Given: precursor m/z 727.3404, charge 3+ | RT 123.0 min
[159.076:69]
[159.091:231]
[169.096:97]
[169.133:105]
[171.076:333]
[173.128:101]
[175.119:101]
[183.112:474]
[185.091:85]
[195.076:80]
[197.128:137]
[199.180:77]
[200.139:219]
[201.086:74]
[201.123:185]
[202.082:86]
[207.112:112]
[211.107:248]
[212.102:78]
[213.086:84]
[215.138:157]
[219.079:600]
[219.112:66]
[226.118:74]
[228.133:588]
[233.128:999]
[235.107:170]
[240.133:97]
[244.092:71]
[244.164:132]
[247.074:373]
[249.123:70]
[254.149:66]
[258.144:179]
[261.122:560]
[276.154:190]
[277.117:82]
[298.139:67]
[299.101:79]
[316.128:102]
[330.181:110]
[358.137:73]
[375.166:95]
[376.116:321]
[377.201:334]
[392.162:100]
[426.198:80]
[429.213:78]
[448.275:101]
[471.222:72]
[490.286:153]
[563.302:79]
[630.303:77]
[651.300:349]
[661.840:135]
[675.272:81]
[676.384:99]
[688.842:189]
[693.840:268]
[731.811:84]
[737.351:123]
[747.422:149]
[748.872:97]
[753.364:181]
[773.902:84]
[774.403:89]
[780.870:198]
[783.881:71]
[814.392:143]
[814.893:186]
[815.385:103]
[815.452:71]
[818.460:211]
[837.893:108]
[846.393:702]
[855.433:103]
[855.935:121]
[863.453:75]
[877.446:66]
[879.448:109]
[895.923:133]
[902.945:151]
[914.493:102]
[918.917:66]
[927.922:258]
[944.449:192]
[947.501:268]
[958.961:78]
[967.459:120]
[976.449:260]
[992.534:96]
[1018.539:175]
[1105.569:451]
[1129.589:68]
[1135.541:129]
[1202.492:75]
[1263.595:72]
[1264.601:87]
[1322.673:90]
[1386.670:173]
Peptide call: DMELWELQEEERISNMK
Certainty: high
Mods: none; Elemental formula: C92H146N24O33S2; Monoisotopic mass: 2178.9926 Da; Precursor mass error: +3.1 ppm; Cleavages seen: 8 of 16
Fragment annotation:
y13^2+: 846.393
a2: 219.079
y2-NH3: 261.122
b2: 247.074
b3: 376.116
immonium W: 159.091
y11^2+: 688.842
y12^2+: 753.364
y14^2+: 902.945
y9: 1135.541
y15^2+: 967.459
y13-NH3^2+: 837.893
y3-NH3: 375.166
y10 M+1: 1264.601
b5: 675.272
int(ELW): 429.213
y15-NH3^2+: 958.961
y10: 1263.595
y7: 877.446

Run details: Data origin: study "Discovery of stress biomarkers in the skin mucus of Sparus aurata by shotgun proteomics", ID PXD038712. This one is from Sparus aurata. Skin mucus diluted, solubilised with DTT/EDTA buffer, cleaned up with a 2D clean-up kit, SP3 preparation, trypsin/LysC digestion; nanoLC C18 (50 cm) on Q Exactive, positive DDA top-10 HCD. Experimental condition: material: skin mucus; treatment: hypoxia. Proteins were subjected to digestion with trypsin. Data acquired on Q Exactive.